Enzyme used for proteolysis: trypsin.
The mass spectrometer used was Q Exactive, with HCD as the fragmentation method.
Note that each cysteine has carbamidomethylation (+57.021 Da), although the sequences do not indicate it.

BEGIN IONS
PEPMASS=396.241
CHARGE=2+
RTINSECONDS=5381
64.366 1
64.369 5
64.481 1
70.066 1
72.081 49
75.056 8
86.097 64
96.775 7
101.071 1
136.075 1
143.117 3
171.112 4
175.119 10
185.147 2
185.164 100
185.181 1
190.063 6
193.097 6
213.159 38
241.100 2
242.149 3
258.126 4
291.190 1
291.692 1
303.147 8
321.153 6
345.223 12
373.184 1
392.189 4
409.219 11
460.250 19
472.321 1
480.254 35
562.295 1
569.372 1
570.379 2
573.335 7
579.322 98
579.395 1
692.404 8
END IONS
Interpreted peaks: 175.119: y1; 409.219: y3; 480.254: y4; 579.322: y5; 692.404: y6; 213.159: b2; 321.153: y2-NH3; 392.189: y3-NH3; 562.295: y5-NH3; 185.164: a2; 143.117: int. VA-CO; 171.112: int. VA; 242.149: int. VAA; 72.081: imm. V; 86.097: imm. L/I; 136.075: imm. Y
First choice: VIVAAYR (prob. 99%)
Molecular formula: C37H62N10O9 | Matched intensity: 81% | Bonds covered: 5 of 6 | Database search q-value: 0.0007 | Stretches of unproven order: A5-Y6